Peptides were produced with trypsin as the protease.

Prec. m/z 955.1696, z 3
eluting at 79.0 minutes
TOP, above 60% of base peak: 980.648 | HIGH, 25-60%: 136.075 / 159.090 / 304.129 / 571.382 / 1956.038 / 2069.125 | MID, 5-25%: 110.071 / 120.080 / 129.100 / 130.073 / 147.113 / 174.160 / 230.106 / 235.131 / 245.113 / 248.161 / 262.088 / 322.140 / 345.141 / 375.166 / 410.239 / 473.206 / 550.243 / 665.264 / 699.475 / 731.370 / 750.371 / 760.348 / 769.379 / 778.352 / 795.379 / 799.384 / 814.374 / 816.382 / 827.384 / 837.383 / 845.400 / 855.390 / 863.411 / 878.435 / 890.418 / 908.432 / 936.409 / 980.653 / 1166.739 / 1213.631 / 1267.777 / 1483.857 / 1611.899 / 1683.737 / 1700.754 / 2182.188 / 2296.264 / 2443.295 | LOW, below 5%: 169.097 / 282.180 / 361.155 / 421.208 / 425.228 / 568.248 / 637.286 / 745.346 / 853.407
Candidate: GTYVM(+15.99)NLLSDAAQSETWPALKPLLTK
How sure: confident, 99%
Elemental formula: C129H207N31O40S
Calculated monoisotopic mass: 2862.4837 Da
Precursor error: +1.1 ppm
Explained intensity: 64%
Bonds covered: 15 of 25
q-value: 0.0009
Precursor neutral mass: 2862.487 Da
What each peak is: 147.113 is y1; 248.161 is y2; 571.382 is y5; 699.475 is y6; 980.648 is y9; 1166.739 is y10; 1267.777 is y11; 1483.857 is y13; 1611.899 is y14; 1956.038 is y18; 2069.125 is y19; 2182.188 is y20; 2296.264 is y21; 2443.295 is y22; 322.140 is b3; 421.208 is b4; 568.248 is b5; 795.379 is b7; 1213.631 is y22-NH3^2; 304.129 is b3-H2O; 665.264 is b6-NH3; 731.370 is b7-CH4SO; 778.352 is b7-NH3; 169.097 is internal PA; 262.088 is internal M(+15.99)N; 282.180 is internal PAL; 345.141 is internal QSE; 361.155 is internal VM(+15.99)N; 136.075 is immonium Y; 159.090 is immonium W